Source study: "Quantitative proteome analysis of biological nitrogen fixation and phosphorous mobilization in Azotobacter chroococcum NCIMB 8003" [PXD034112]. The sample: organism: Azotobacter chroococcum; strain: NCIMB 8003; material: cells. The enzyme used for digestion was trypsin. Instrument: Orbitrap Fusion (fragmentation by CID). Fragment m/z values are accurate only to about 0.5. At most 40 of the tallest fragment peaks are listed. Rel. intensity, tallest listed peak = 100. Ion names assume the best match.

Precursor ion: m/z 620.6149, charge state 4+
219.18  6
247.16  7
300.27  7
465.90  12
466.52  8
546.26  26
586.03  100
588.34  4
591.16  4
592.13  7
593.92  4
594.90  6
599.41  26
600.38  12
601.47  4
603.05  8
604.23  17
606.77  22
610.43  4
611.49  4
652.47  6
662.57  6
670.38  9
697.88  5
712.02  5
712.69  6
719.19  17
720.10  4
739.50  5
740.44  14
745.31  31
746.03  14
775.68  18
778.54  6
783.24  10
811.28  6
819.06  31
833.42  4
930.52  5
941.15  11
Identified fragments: y5+ = 599.41, y5++ = 300.27, y6+ = 670.38, y7+ = 833.42, y8+ = 930.52, y8++ = 465.90, y11++ = 593.92, y12++ = 662.57, y13++ = 719.19, y14++ = 783.24, y20+++ = 745.31, b2+ = 247.16, b14++ = 775.68, b16+++ = 604.23, b17++ = 941.15, y6-H2O+ = 652.47, a2+ = 219.18, y5+ iso1 = 600.38
Assignment: FVVKVVNQELHKGAPYAPLLEK
Confidence in the match: 0.99
Modified residues: none | Chemical formula: C117H187N29O30 | Calculated monoisotopic mass: 2478.3999 Da | Mass error: +12.3 ppm | Cleavages seen: 9 of 21 | Neutral mass: 2478.430 Da | Order not shown by the fragments: F1-V2, V3-Q8, K12-A14, P18-K22